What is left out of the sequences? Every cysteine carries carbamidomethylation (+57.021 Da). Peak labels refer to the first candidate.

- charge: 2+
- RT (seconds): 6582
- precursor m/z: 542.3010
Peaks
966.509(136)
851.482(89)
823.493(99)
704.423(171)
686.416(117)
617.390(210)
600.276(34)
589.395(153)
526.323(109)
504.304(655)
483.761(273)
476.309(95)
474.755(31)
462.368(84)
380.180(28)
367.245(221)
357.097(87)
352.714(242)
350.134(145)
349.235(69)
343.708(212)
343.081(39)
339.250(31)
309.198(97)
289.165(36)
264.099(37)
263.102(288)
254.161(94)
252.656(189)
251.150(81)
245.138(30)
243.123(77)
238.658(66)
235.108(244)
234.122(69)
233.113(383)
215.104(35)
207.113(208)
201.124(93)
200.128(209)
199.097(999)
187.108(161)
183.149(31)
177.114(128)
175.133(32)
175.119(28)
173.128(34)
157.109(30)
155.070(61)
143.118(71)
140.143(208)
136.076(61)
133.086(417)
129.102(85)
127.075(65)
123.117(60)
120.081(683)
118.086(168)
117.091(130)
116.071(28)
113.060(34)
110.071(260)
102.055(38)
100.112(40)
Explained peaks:
y(1): 118.086
y(2): 233.113
y(3): 380.180
b(2): 254.161
b(3): 367.245
b(4): 504.304
b(4)^2: 252.656
b(5): 617.390
b(5)^2: 309.198
b(6): 704.423
b(6)^2: 352.714
b(7): 851.482
b(8): 966.509
b(8)^2: 483.761
y(2)-18: 215.104
b(3)-18: 349.235
b(6)-18: 686.416
b(6)-18^2: 343.708
b(8)-18^2: 474.755
a(3): 339.250
a(4): 476.309
a(5): 589.395
a(7): 823.493
int(LS-28): 173.128
int(LS): 201.124
int(SF-28): 207.113
int(SF): 235.108
int(IH): 251.150
int(FD): 263.102
int(SFD): 350.134
imm(H): 110.071
imm(F): 120.081
Candidates: {"RPIHLSFDV": "confident, 99%"}
PTMs: none
Theoretical neutral mass: 1082.5873 Da
Matched intensity: 62%
Bond coverage: 7 of 8
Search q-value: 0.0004
Species: Homo sapiens
Order not shown by the fragments: R1-P2

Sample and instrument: The sample comes from Homo sapiens. The study evaluates tape stripping of the stratum corneum as a non-invasive way to profile the skin proteome in actinic keratosis. Tape strips from lesional and normal skin of five patients were analysed by label-free LC-MS/MS, each in two technical replicate injections. Recorded for this sample: material: skin stratum corneum (tape strip); clinical group: normal skin. Digestion of the proteins employed trypsin. Acquired on Q Exactive with HCD.